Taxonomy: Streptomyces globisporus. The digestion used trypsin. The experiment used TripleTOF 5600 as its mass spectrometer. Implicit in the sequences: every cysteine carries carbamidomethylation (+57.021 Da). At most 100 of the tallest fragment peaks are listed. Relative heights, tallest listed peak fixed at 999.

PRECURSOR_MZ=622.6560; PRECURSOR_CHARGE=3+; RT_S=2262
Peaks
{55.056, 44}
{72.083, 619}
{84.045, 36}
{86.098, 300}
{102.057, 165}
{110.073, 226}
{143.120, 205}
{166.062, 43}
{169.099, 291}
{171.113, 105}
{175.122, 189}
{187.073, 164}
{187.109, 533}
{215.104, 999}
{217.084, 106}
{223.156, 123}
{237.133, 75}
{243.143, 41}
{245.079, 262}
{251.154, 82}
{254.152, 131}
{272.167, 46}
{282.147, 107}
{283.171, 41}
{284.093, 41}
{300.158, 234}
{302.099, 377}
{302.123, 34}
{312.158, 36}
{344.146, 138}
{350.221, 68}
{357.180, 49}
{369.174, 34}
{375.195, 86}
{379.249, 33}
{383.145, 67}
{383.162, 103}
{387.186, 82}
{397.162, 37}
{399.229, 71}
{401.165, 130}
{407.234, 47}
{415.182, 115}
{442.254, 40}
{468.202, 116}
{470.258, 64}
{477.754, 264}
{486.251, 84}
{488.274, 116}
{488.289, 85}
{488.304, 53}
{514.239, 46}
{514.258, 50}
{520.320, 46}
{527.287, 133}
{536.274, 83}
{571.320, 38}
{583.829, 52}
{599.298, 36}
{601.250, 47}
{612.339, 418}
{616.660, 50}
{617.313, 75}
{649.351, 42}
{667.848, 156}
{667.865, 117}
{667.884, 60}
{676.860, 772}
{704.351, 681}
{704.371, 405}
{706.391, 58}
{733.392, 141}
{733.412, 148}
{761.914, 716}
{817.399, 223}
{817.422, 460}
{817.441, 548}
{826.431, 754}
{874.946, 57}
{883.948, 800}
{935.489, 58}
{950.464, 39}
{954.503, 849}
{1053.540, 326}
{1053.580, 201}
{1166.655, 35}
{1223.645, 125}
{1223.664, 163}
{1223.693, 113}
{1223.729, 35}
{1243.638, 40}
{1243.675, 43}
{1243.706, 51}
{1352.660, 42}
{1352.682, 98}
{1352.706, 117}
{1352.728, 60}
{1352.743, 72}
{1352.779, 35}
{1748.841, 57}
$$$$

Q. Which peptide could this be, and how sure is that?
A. VDEGIEGLVHISELAER (very high)

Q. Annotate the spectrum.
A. 72.08 [imm. V] | 84.05 [imm. E-H2O] | 86.10 [imm. L/I] | 110.07 [imm. H] | 171.11 [int(GI)] | 175.12 [y1] | 187.07 [int(EG)] | 187.11 [a2] | 215.10 [b2] | 237.13 [int(VH)] | 300.16 [y5-H2O^2] | 302.10 [int(DEG)] | 344.15 [b3] | 350.22 [int(LVH)] | 375.20 [y3] | 383.16 [b4-H2O] | 401.17 [b4] | 415.18 [int(DEGI)] | 477.75 [y8^2] | 488.29 [y4] | 514.26 [b5] | 527.29 [y9^2] | 583.83 [y10^2] | 612.34 [y11^2] | 616.66 [parent-H2O^3] | 617.31 [y5] | 667.87 [y12-H2O^2] | 676.86 [y12^2] | 704.35 [y6] | 733.41 [y13^2] | 761.91 [y14^2] | 817.42 [y15-H2O^2] | 817.44 [y7] | 826.43 [y15^2] | 874.95 [y16-H2O^2] | 883.95 [y16^2] | 954.50 [y8] | 1053.58 [y9] | 1166.66 [y10] | 1223.66 [y11] | 1352.71 [y12]

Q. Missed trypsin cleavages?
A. Missed sites: 0.